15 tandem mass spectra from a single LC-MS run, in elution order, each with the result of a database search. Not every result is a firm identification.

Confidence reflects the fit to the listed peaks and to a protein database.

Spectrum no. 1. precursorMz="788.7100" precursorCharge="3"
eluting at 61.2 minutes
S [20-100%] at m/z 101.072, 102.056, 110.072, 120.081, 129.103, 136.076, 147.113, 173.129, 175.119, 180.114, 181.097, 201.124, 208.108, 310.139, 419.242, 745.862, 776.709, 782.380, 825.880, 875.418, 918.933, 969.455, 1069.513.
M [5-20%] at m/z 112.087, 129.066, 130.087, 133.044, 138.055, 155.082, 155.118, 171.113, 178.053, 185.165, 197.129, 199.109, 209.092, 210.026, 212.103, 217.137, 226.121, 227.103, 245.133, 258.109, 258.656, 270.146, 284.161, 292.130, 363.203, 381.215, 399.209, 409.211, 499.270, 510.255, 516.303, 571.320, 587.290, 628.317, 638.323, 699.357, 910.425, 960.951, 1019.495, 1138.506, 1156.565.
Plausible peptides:
* Q(deam)PTVTSVC(cam)SETSQELAEGQRR (prob. 0.85)
Explained intensity: 44%
Peak annotations: 969.46 -> y17²⁺ | 175.12 -> y1 | 918.93 -> y16²⁺ | 825.88 -> y14²⁺ | 101.07 -> Imm-Q | 1069.51 -> y19²⁺ | 310.14 -> b3-H2O | 102.06 -> a1 | 745.86 -> y13²⁺ | 875.42 -> y15²⁺ | 209.09 -> b2-H2O | 112.09 -> Imm-R-NH3 | 227.10 -> b2 | 510.26 -> b5-H2O | 699.36 -> y6-NH3 | 628.32 -> y5-NH3 | 258.66 -> y4²⁺ | 910.43 -> y16-NH3²⁺ | 409.21 -> b4-H2O | 1156.57 -> y10-NH3 | 516.30 -> y4 | 499.27 -> y4-NH3 | 199.11 -> a2 | 133.04 -> Imm-C(cam) | 960.95 -> y17-NH3²⁺ | 258.11 -> internal AEG

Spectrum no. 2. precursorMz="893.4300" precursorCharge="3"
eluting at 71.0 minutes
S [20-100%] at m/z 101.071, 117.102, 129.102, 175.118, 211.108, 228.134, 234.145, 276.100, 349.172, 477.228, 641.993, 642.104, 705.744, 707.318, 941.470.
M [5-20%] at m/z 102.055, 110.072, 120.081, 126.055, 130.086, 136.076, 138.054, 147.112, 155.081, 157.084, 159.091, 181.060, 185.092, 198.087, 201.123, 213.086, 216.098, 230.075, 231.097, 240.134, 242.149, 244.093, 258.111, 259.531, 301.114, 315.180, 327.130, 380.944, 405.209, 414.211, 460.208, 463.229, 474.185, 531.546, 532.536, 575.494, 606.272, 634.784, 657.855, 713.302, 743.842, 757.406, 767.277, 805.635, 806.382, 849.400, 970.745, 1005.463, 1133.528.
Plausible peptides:
* VQWKVDNALQSGNSQESVTEQDSK with an M+1 precursor (prob. 0.90)
Explained intensity: 47%
Peak annotations: 129.10 -> y1-H2O | 707.32 -> y6 | 228.13 -> b2 | 101.07 -> Imm-Q | 349.17 -> y3 | 477.23 -> y4 | 234.15 -> y2 | 941.47 -> b8 | 211.11 -> b2-NH3 | 147.11 -> y1 | 301.11 -> internal DNA | 130.09 -> y1-NH3 | 606.27 -> y5 | 806.38 -> y7 | 414.21 -> b3 | 460.21 -> y4-NH3 | 159.09 -> Imm-W | 102.06 -> Imm-E

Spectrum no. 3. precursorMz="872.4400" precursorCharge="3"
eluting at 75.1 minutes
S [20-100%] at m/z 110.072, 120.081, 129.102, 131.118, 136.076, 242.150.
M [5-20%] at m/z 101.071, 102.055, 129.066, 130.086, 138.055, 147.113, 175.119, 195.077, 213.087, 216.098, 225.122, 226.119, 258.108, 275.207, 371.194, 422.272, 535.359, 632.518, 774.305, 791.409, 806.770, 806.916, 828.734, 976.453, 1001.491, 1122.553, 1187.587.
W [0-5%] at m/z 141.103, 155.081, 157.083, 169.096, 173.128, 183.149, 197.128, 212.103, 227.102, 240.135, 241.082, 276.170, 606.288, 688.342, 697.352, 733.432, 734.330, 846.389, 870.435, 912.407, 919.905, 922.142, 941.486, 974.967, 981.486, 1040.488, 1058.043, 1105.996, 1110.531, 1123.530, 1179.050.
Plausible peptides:
* IQEELSALRAEHQQDSEDLFKK with an M+1 precursor (prob. 0.85)
Explained intensity: 50%
Peak annotations: 129.10 -> y1-H2O | 242.15 -> b2 | 110.07 -> Imm-H | 120.08 -> Imm-F | 225.12 -> b2-NH3 | 130.09 -> y1-NH3 | 101.07 -> Imm-Q | 147.11 -> y1 | 275.21 -> y2 | 102.06 -> Imm-E | 1001.49 -> y17²⁺ | 1122.55 -> y19²⁺ | 371.19 -> b3 | 422.27 -> y3 | 535.36 -> y4 | 1040.49 -> b18²⁺ | 981.49 -> y8 | 1058.04 -> y18²⁺

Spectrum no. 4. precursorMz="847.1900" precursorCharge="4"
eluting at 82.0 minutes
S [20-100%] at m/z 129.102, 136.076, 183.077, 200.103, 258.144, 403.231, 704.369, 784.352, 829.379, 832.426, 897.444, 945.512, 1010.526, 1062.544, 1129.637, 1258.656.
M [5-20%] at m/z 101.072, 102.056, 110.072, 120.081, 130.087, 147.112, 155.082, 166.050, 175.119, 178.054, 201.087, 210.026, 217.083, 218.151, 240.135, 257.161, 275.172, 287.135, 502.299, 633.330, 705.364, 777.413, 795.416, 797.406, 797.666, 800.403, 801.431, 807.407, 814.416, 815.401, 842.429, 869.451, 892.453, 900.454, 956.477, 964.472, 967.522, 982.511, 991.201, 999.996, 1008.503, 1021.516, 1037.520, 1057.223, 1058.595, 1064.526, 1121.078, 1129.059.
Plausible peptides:
* AQSEAEKLAKERQEAEEAKEALLQASRDQK with an M+1 precursor (prob. 0.85)
* AQSEAEKLAKERQ(deam)EAEEAKEALLQASRDQK (prob. 0.05)
Deamidation and a 13C precursor both add about 1 Da.
Explained intensity: 55%
Peak annotations (best match): 129.10 -> y1-H2O | 832.43 -> y7 | 945.51 -> y8 | 200.10 -> b2 | 704.37 -> y6 | 183.08 -> b2-NH3 | 258.14 -> y2-NH3 | 1062.54 -> y28³⁺ | 1129.64 -> y10 | 1058.60 -> y9 | 147.11 -> y1 | 1000.00 -> b18²⁺ | 633.33 -> y5 | 964.47 -> b17²⁺ | 130.09 -> y1-NH3 | 287.14 -> b3 | 814.42 -> y7-H2O | 101.07 -> Imm-Q | 1037.52 -> b28³⁺ | 257.16 -> y2-H2O | 275.17 -> y2 | 815.40 -> y7-NH3 | 217.08 -> internal SE | 201.09 -> internal EA | 102.06 -> Imm-E | 842.43 -> prec-H2O⁴⁺

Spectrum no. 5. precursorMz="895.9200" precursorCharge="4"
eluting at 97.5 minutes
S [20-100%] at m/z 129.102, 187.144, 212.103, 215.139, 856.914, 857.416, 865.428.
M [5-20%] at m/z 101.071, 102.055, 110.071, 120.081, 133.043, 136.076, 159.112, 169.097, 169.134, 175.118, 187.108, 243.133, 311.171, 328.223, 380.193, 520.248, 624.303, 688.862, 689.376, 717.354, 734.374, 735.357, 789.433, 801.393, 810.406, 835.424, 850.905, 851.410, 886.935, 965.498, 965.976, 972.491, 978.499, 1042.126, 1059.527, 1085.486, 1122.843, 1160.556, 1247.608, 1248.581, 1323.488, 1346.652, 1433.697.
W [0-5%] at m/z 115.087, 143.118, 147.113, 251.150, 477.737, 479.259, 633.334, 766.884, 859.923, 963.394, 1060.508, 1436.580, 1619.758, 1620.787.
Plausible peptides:
* TLLEGEESRMSGEC(cam)APN(deam)VSVSVSTSHTTISGGGSR (prob. 0.75)
* TLLEGEESRMSGEC(cam)APNVSVSVSTSHTTISGGGSR with an M+1 precursor (prob. 0.25)
Deamidation and a 13C precursor both add about 1 Da.
Peak annotations (best match): 187.14 -> a2 | 215.14 -> b2 | 1247.61 -> y13 | 835.42 -> y9 | 1433.70 -> y15 | 810.41 -> y17²⁺ | 717.35 -> y15²⁺ | 972.49 -> y10 | 110.07 -> Imm-H | 1059.53 -> y11 | 520.25 -> y6 | 175.12 -> y1 | 734.37 -> y8 | 243.13 -> internal LE | 328.22 -> b3 | 851.41 -> y18-NH3²⁺ | 169.10 -> internal AP | 1160.56 -> y12 | 1122.84 -> y33³⁺ | 159.11 -> internal VS-CO | 1346.65 -> y14 | 1042.13 -> y31³⁺ | 102.06 -> Imm-E | 801.39 -> y17-H2O²⁺ | 624.30 -> y13²⁺ | 187.11 -> internal VS | 965.98 -> y20²⁺ | 133.04 -> Imm-C(cam) | 859.92 -> y18²⁺ | 766.88 -> y16²⁺ | 477.74 -> y10-H2O²⁺ | 633.33 -> y7

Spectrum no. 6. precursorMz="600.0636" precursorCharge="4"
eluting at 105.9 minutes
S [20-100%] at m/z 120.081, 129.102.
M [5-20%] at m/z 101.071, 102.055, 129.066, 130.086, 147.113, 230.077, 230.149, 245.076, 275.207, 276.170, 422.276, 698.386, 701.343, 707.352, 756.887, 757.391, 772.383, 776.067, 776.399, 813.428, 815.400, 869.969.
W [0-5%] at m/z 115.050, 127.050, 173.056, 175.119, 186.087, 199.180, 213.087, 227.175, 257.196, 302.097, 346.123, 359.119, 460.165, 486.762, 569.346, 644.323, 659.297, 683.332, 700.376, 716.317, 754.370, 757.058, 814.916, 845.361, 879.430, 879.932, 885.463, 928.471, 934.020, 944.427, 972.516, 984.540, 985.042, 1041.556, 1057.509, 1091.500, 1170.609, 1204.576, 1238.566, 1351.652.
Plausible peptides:
* AGGDETKLLVVDRETDEFFKK (prob. 0.99)
Explained intensity: 79%
Peak annotations: 129.10 -> y1-H2O | 120.08 -> Imm-F | 147.11 -> y1 | 129.07 -> b2 | 130.09 -> y1-NH3 | 757.39 -> y12²⁺+i | 275.21 -> y2 | 101.07 -> a2 | 776.40 -> y20³⁺+i | 276.17 -> internal FK | 230.15 -> internal TK | 756.89 -> y12²⁺ | 230.08 -> internal GGD | 869.97 -> y14²⁺ | 707.35 -> y11²⁺ | 772.38 -> b8 | 698.39 -> y5 | 776.07 -> y20³⁺ | 245.08 -> internal DE | 422.28 -> y3 | 102.06 -> Imm-E | 257.20 -> y2-H2O | 173.06 -> internal GD | 934.02 -> y15²⁺ | 754.37 -> b8-H2O | 569.35 -> y4 | 659.30 -> b7 | 199.18 -> internal LL-CO | 757.06 -> y19³⁺ | 885.46 -> b9 | 186.09 -> b3 | 984.54 -> b10 | 302.10 -> internal GDE | 227.18 -> internal LL | 359.12 -> internal GGDE | 115.05 -> internal GG | 346.12 -> internal DET

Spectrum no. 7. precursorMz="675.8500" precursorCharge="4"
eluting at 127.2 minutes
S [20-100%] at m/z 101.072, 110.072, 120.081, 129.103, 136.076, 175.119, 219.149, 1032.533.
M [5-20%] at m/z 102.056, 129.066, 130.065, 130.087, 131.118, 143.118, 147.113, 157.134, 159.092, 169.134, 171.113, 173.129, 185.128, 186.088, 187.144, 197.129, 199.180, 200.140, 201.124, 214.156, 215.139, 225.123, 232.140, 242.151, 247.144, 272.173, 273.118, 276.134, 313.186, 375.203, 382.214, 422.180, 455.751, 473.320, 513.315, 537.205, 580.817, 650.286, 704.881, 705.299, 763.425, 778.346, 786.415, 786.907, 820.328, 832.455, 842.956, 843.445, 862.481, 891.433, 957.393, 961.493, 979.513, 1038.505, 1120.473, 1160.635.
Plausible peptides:
* VFQLQQSGQLYTFKAETEELKGR (prob. 0.90)
Explained intensity: 40%
Peak annotations: 120.08 -> Imm-F | 101.07 -> Imm-Q | 136.08 -> Imm-Y | 1032.53 -> y9 | 219.15 -> a2 | 175.12 -> y1 | 102.06 -> Imm-E | 375.20 -> b3 | 832.46 -> y7 | 961.49 -> y8 | 247.14 -> b2 | 1160.64 -> y10 | 273.12 -> internal QSG | 232.14 -> y2 | 704.88 -> y12²⁺ | 786.42 -> y13²⁺ | 473.32 -> y4 | 580.82 -> y10²⁺ | 842.96 -> y14²⁺

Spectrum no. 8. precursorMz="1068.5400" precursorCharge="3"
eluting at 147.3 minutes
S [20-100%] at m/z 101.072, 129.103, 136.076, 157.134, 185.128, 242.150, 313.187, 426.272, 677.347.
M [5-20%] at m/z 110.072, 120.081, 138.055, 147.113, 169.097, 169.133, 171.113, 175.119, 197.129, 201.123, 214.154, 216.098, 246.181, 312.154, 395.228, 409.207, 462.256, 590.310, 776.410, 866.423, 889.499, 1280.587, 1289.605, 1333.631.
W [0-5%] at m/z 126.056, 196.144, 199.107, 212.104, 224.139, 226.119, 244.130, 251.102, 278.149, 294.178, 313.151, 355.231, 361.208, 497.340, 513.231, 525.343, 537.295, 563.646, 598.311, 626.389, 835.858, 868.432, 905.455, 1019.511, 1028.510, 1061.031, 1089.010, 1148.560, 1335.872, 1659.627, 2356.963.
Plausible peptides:
* AIQIVTPPVDKEAESYQGEEELVSQTDVK with an M+1 precursor (prob. 0.85)
Explained intensity: 77%
Peak annotations: 313.19 -> b3 | 101.07 -> Imm-Q | 677.35 -> y6 | 129.10 -> y1-H2O | 185.13 -> b2 | 157.13 -> a2 | 426.27 -> b4 | 242.15 -> internal IQ | 136.08 -> Imm-Y | 246.18 -> y2 | 147.11 -> y1 | 214.15 -> internal IQ-CO | 462.26 -> y4 | 216.10 -> internal SQ | 776.41 -> y7 | 197.13 -> internal PV | 1333.63 -> y12 | 395.23 -> internal VTPP | 169.13 -> internal PV-CO | 409.21 -> internal PPVD | 590.31 -> y5 | 312.15 -> internal PVD | 889.50 -> y8 | 201.12 -> internal VT | 171.11 -> internal TP-CO | 1280.59 -> y23-NH3²⁺ | 1019.51 -> b19-H2O²⁺ | 199.11 -> internal TP | 361.21 -> y3 | 626.39 -> b6 | 1028.51 -> b19²⁺ | 1148.56 -> b21-H2O²⁺ | 525.34 -> b5 | 251.10 -> internal SY | 244.13 -> internal DK

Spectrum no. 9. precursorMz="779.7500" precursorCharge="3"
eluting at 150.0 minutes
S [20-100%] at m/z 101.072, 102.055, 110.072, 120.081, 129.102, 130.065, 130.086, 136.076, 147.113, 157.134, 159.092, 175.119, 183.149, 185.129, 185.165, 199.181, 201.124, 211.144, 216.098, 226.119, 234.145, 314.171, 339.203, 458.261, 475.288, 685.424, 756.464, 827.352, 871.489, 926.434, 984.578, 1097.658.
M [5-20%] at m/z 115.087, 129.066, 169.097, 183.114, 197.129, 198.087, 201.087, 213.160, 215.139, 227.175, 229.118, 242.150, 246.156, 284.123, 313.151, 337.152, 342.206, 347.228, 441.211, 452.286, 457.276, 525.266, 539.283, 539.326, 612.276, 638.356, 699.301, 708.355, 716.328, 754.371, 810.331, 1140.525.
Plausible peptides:
* LAEPQSQGN(deam)SQVLLDAPIQLSK (prob. 0.60)
* LAEPQSQGNSQ(deam)VLLDAPIQLSK (prob. 0.20)
* LAEPQSQGNSQVLLDAPIQLSK with an M+1 precursor (prob. 0.10)
* LAEPQSQ(deam)GNSQVLLDAPIQLSK (prob. 0.05)
Peak annotations (best match): 129.10 -> y1-H2O | 685.42 -> y6 | 185.13 -> b2 | 339.20 -> internal PIQ | 871.49 -> y8 | 756.46 -> y7 | 157.13 -> a2 | 984.58 -> y9 | 101.07 -> Imm-Q | 314.17 -> b3 | 1097.66 -> y10 | 102.06 -> Imm-E | 475.29 -> y4 | 147.11 -> y1 | 234.15 -> y2 | 458.26 -> y4-NH3 | 130.09 -> y1-NH3 | 347.23 -> y3 | 441.21 -> internal PQSQ | 754.37 -> b7 | 313.15 -> internal PQS | 457.28 -> y4-H2O | 284.12 -> internal DAP | 452.29 -> internal PIQL | 539.28 -> b5

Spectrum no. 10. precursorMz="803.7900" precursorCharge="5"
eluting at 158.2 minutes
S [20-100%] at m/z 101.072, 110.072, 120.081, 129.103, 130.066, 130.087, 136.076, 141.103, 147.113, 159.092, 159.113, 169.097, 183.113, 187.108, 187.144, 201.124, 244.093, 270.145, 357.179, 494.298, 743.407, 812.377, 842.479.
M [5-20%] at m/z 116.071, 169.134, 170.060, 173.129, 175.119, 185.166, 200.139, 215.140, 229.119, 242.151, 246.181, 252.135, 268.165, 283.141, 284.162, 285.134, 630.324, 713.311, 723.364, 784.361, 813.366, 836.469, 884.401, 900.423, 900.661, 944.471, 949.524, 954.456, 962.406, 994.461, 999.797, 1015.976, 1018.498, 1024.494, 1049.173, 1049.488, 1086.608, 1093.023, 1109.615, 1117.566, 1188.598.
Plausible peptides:
* VSTLQ(deam)DLLFHSDC(cam)VTLHC(cam)GLNEHNHHLINDFTVK (prob. 0.80)
* VSTLQDLLFHSDC(cam)VTLHC(cam)GLNEHNHHLINDFTVK with an M+1 precursor (prob. 0.10)
Peak annotations (best match): 110.07 -> Imm-H | 129.10 -> y1-H2O | 120.08 -> Imm-F | 147.11 -> y1 | 159.11 -> a2 | 169.10 -> b2-H2O | 270.15 -> b3-H2O | 187.11 -> b2 | 494.30 -> y4 | 357.18 -> internal LNE | 130.09 -> y1-NH3 | 1024.49 -> y17²⁺ | 723.36 -> y6 | 246.18 -> y2 | 949.52 -> y8 | 1086.61 -> y9 | 944.47 -> y16²⁺ | 1093.02 -> b19²⁺ | 999.80 -> y25³⁺ | 1015.98 -> y17-NH3²⁺

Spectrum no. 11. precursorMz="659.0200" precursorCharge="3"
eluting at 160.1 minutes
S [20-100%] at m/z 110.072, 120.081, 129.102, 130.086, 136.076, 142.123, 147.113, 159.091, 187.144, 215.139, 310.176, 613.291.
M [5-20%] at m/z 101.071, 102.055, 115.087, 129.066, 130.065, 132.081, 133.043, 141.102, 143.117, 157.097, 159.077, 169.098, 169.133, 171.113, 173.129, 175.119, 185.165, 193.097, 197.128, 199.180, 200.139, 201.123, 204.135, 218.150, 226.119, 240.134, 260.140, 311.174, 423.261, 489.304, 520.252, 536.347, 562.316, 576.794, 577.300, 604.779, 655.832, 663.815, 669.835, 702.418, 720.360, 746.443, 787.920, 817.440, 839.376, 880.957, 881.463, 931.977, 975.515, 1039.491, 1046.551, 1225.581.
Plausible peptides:
* ITWSIIREHMGDILYK (prob. 0.90)
Explained intensity: 55%
Peak annotations: 187.14 -> a2 | 129.10 -> y1-H2O | 136.08 -> Imm-Y | 159.09 -> Imm-W | 215.14 -> b2 | 147.11 -> y1 | 130.09 -> y1-NH3 | 110.07 -> Imm-H | 310.18 -> y2 | 201.12 -> internal SI | 197.13 -> b2-H2O | 102.06 -> Imm-E | 787.92 -> y13²⁺ | 173.13 -> internal SI-CO | 720.36 -> b12²⁺ | 881.46 -> y14²⁺+i | 880.96 -> y14²⁺ | 423.26 -> y3 | 536.35 -> y4

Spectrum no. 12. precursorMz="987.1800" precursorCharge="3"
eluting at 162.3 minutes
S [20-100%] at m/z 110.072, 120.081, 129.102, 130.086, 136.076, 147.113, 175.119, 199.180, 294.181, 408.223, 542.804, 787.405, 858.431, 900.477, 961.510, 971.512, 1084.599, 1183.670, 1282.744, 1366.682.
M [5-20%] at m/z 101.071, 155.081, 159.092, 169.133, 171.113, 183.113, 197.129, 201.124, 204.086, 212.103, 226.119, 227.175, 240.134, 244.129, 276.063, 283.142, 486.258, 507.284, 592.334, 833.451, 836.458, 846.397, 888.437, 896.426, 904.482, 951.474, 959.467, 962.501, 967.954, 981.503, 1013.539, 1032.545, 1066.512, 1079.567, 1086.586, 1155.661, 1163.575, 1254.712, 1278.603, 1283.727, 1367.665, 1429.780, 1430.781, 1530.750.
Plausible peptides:
* IISSDRDLLAVVFYGTEKDKNSVNFK with an M+1 precursor (prob. 0.90)
Explained intensity: 60%
Peak annotations: 129.10 -> y1-H2O | 120.08 -> Imm-F | 1084.60 -> b10 | 136.08 -> Imm-Y | 1183.67 -> b11 | 199.18 -> a2 | 1282.74 -> b12 | 147.11 -> y1 | 408.22 -> y3 | 542.80 -> b10²⁺ | 294.18 -> y2 | 900.48 -> b8 | 1366.68 -> y12 | 130.09 -> y1-NH3 | 787.41 -> b7 | 836.46 -> y7 | 227.18 -> b2 | 1430.78 -> b13+i | 507.28 -> y4 | 592.33 -> b11²⁺ | 1429.78 -> b13 | 888.44 -> y15²⁺ | 183.11 -> internal IS-H2O | 201.12 -> internal IS | 171.11 -> internal AV | 951.47 -> y8 | 1086.59 -> y19²⁺ | 1079.57 -> y9 | 244.13 -> internal KD

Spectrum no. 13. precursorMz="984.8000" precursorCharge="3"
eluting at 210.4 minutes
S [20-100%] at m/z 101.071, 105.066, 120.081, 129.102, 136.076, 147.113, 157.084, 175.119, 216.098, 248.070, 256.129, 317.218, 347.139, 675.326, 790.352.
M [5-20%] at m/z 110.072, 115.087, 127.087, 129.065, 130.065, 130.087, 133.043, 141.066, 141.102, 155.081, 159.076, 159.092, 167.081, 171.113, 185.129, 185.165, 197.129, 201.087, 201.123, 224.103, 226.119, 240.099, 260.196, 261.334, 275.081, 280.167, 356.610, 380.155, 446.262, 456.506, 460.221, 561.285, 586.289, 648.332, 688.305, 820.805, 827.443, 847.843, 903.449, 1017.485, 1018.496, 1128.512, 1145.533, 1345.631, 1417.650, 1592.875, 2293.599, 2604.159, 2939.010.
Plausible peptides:
* SC(cam)VLFNC(cam)AALASQIAAEQNLDNDEGLK with an M+1 precursor (prob. 0.75)
* SC(cam)VLFN(deam)C(cam)AALASQIAAEQNLDNDEGLK (prob. 0.05)
* SC(cam)VLFNC(cam)AALASQ(deam)IAAEQNLDNDEGLK (prob. 0.05)
Peak annotations (best match): 120.08 -> Imm-F | 129.10 -> y1-H2O | 248.07 -> b2 | 347.14 -> b3 | 147.11 -> y1 | 675.33 -> y6 | 101.07 -> Imm-Q | 790.35 -> y7 | 317.22 -> y3 | 130.09 -> y1-NH3 | 1128.51 -> y10-NH3 | 1018.50 -> y9+i | 903.45 -> y8 | 1017.49 -> y9 | 460.22 -> b4 | 1345.63 -> y12 | 1145.53 -> y10 | 561.29 -> y5 | 260.20 -> y2 | 133.04 -> Imm-C(cam) | 446.26 -> y4

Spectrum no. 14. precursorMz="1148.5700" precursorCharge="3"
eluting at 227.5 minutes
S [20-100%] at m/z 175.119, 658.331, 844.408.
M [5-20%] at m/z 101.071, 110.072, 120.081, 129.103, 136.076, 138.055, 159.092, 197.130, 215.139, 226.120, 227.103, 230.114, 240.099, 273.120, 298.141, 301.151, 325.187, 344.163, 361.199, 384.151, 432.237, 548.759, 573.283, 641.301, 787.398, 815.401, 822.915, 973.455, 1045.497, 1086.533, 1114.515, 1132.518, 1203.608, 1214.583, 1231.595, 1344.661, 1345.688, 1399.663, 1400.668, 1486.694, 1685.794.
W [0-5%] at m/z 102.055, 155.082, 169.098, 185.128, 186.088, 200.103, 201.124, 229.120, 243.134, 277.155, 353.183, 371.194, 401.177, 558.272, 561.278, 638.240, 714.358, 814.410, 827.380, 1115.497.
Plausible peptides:
* LRGMDLEETSVLTQALAQSGQQLEWPEAWR with an M+1 precursor (prob. 0.80)
* LRGMDLEETSVLTQALAQ(deam)SGQQLEWPEAWR (prob. 0.10)
Peak annotations (best match): 658.33 -> y5 | 844.41 -> y6 | 175.12 -> y1 | 973.46 -> y7 | 432.24 -> y3 | 361.20 -> y2 | 1231.60 -> b11 | 1086.53 -> y8 | 573.28 -> b5 | 1344.66 -> b12 | 815.40 -> b7 | 1486.69 -> y12 | 101.07 -> Imm-Q | 301.15 -> internal TQA | 1400.67 -> y11+i | 1203.61 -> a11 | 230.11 -> internal TQ | 822.92 -> b15²⁺ | 641.30 -> y5-NH3 | 298.14 -> internal PEA | 1399.66 -> y11 | 1114.52 -> b10-H2O | 1214.58 -> y9 | 273.12 -> internal QSG | 1685.79 -> y14 | 215.14 -> internal LT | 1132.52 -> b10 | 159.09 -> Imm-W | 1045.50 -> b9 | 227.10 -> internal PE | 787.40 -> b14²⁺ | 197.13 -> internal LT-H2O | 1115.50 -> b10-NH3 | 201.12 -> internal DL-CO | 814.41 -> b15-NH3²⁺ | 200.10 -> internal QA | 827.38 -> y6-NH3 | 561.28 -> y4 | 353.18 -> internal QLE-H2O | 102.06 -> Imm-E | 185.13 -> internal AL | 229.12 -> internal DL | 186.09 -> internal GQ | 243.13 -> internal LE | 714.36 -> b13-H2O²⁺ | 371.19 -> internal QLE | 401.18 -> internal QSGQ

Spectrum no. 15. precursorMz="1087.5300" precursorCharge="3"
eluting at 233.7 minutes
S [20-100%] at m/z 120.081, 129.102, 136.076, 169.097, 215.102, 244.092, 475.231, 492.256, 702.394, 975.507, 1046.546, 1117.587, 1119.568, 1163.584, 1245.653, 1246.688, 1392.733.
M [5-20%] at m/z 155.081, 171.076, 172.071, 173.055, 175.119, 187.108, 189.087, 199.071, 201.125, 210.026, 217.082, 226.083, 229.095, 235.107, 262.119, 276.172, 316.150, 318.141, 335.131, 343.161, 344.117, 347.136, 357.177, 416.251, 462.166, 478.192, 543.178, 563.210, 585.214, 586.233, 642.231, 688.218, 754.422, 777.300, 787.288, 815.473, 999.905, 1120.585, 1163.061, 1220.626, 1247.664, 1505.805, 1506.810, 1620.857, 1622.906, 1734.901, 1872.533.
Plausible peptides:
* VDTDGNGYISFNELNDLFKAAC(cam)LPLPGYR with an M+1 precursor (prob. 0.85)
Explained intensity: 72%
Peak annotations: 702.39 -> y6 | 492.26 -> y4 | 1117.59 -> y10 | 136.08 -> Imm-Y | 1046.55 -> y9 | 975.51 -> y8 | 120.08 -> Imm-F | 215.10 -> b2 | 475.23 -> y4-NH3 | 1392.73 -> y12 | 244.09 -> internal NE | 1119.57 -> y19²⁺ | 815.47 -> y7 | 175.12 -> y1 | 187.11 -> a2 | 642.23 -> b7-NH3 | 217.08 -> internal DT | 343.16 -> internal LND | 172.07 -> internal GN | 1734.90 -> y15 | 585.21 -> b6-NH3 | 478.19 -> internal SFNE | 199.07 -> internal DT-H2O | 357.18 -> internal NEL | 226.08 -> internal NE-H2O | 344.12 -> internal DGNG | 1620.86 -> y14 | 155.08 -> internal PG | 229.10 -> internal GNG | 316.15 -> b3 | 173.06 -> internal DG | 262.12 -> internal FN | 276.17 -> internal FK | 189.09 -> internal DT-CO | 201.13 -> internal IS | 235.11 -> internal SF

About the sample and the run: Derived from Homo sapiens. Sample conditions: material: peripheral blood mononuclear cells; treatment: inflammatory stimulation; extract: cytoplasmic protein fraction; method: Q Exactive, shotgun LC-MS/MS. Protein cleavage by trypsin. MS/MS fragmentation: HCD.